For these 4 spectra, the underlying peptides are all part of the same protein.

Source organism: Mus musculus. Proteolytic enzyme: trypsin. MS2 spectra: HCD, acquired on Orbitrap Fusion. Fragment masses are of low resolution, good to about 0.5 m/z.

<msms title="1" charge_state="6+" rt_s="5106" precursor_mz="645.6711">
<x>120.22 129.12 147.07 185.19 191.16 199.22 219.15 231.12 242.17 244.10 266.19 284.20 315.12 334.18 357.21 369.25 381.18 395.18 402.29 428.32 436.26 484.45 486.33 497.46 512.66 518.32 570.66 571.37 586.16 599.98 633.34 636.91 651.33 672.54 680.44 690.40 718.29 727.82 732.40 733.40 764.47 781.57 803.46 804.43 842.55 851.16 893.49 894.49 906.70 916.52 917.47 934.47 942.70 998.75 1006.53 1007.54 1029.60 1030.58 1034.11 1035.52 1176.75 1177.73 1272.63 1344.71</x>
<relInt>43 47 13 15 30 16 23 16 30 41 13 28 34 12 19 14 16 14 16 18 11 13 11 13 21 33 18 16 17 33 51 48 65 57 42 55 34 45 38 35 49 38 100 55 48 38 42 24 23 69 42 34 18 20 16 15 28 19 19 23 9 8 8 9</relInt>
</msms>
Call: KHEDFDKAINVQEEKIAALQAFADQLIAVDHYAK 99%
Explained peaks:
m/z 120.22: imm. F
m/z 129.12: y1-H2O
m/z 147.07: y1
m/z 191.16: y3 2+
m/z 266.19: b2
m/z 381.18: y3
m/z 395.18: b3
m/z 402.29: y7 2+
m/z 486.33: b8 2+
m/z 518.32: y4
m/z 599.98: b10 2+
m/z 633.34: y5
m/z 636.91: y11 2+
m/z 672.54: y12 2+
m/z 727.82: b19 3+
m/z 732.40: y6
m/z 781.57: y14 2+
m/z 803.46: y7
m/z 804.43: y7 isotope
m/z 842.55: b14 2+
m/z 906.70: b15 2+
m/z 916.52: y8
m/z 917.47: y8 isotope
m/z 998.75: b17 2+
m/z 1029.60: y9
m/z 1030.58: y9 isotope
m/z 1034.11: b18 2+
m/z 1272.63: y11

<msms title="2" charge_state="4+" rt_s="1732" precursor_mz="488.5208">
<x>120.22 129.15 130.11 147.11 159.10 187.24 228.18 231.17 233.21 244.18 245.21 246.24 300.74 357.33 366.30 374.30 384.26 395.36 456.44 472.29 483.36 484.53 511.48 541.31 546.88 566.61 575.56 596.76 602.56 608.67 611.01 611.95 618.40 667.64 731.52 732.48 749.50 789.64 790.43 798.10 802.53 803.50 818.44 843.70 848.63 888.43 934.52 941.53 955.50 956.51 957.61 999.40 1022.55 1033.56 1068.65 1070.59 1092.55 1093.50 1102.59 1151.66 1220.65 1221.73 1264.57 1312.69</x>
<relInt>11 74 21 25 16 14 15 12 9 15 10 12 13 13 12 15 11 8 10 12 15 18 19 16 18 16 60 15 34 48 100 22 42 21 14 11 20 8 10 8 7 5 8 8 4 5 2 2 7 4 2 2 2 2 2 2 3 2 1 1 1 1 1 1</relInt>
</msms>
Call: KHEGLERDLAALEDKVK 99%
Explained peaks:
m/z 129.15: y1-H2O
m/z 147.11: y1
m/z 228.18: y2-H2O
m/z 246.24: y2
m/z 357.33: y3-NH3
m/z 366.30: y6 2+
m/z 374.30: y3
m/z 384.26: b10 3+
m/z 395.36: b3
m/z 472.29: y4-NH3
m/z 483.36: b8 2+
m/z 566.61: b10-H2O 2+
m/z 575.56: b10 2+
m/z 608.67: y16 3+
m/z 611.01: b11 2+
m/z 618.40: y5
m/z 667.64: b12 2+
m/z 731.52: y6
m/z 789.64: b14 2+
m/z 802.53: y7
m/z 843.70: y15 2+
m/z 1220.65: b11
m/z 1221.73: b11 isotope

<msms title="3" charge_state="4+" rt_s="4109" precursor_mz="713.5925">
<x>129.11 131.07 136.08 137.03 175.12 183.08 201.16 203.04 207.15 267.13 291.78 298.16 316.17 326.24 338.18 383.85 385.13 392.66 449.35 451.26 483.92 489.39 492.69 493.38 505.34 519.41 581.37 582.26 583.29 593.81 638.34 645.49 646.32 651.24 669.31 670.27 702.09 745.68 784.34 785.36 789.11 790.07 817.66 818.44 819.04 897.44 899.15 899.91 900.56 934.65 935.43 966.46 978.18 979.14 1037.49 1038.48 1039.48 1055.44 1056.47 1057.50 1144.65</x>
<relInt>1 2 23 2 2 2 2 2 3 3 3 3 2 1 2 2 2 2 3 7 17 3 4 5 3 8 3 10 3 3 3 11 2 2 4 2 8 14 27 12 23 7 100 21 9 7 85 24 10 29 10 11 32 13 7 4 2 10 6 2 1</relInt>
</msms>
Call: HEALMSDLSAYGSSIQALREQAQSCR 99%
Explained peaks:
m/z 136.08: imm. Y
m/z 267.13: b2
m/z 291.78: b5 2+
m/z 338.18: b3
m/z 392.66: b7 2+
m/z 449.35: b8 2+
m/z 451.26: b4
m/z 489.39: y8 2+
m/z 492.69: b9 2+
m/z 581.37: y10 2+
m/z 582.26: b5
m/z 583.29: b5 isotope
m/z 638.34: b12 2+
m/z 645.49: y11 2+
m/z 669.31: b6
m/z 670.27: b6 isotope
m/z 702.09: y12 2+
m/z 745.68: y13 2+
m/z 784.34: b7
m/z 785.36: b7 isotope
m/z 789.11: y14 2+
m/z 817.66: y15 2+
m/z 897.44: b8
m/z 899.15: y16 2+
m/z 934.65: y17 2+
m/z 966.46: b9-H2O
m/z 978.18: y18 2+
m/z 1037.49: b10-H2O
m/z 1038.48: b10-H2O isotope
m/z 1055.44: b10
m/z 1056.47: b10 isotope

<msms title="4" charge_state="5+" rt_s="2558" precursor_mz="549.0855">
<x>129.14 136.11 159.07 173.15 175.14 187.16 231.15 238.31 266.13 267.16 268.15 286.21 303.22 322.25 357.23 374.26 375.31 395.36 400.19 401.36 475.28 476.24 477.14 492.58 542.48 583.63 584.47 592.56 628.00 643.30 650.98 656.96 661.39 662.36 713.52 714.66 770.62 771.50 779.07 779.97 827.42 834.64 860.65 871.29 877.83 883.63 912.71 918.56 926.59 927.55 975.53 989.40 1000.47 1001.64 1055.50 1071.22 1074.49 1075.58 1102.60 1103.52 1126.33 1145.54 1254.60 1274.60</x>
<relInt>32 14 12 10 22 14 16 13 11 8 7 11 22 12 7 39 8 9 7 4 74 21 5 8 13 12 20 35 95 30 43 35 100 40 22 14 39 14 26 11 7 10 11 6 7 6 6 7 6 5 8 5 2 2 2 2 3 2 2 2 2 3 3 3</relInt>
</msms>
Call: KHEGFERDLAALGDKVNSLGETAQR 99%
Explained peaks:
m/z 175.14: y1
m/z 238.31: y4 2+ or a2
m/z 266.13: b2
m/z 286.21: y2-NH3
m/z 303.22: y2
m/z 357.23: y3-NH3
m/z 374.26: y3
m/z 375.31: y3 isotope
m/z 395.36: b3
m/z 475.28: y4
m/z 476.24: y4 isotope
m/z 592.56: b10 2+
m/z 628.00: b11 2+ or b17 3+
m/z 643.30: y6-H2O
m/z 656.96: b18 3+
m/z 661.39: y6
m/z 662.36: y6 isotope
m/z 770.62: b14 2+
m/z 834.64: b15 2+
m/z 975.53: y9
m/z 1074.49: y10
m/z 1075.58: y10 isotope
m/z 1145.54: y21 2+
m/z 1254.60: b11

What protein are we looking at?
Spectrin alpha chain, non-erythrocytic 1 (Sptan1, P16546).